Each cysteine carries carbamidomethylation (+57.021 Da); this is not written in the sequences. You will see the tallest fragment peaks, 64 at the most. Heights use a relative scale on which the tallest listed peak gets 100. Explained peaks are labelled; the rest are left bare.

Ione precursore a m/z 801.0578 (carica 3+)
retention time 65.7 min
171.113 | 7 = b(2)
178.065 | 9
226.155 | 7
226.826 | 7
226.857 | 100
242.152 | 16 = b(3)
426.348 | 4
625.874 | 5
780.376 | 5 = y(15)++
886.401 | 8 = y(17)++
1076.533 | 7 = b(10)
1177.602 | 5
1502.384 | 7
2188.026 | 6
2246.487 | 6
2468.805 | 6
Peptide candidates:
1. LGALFQPDSFIHGNSGAGNNWAK [possible]

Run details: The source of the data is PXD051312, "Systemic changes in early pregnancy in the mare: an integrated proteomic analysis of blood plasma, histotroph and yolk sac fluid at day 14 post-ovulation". The sample material stems from Equus caballus. Sample details: health: non-pregnant; time: day 14 post-ovulation. The protein sample was treated with trypsin for digestion. Peptide fragmentation: HCD.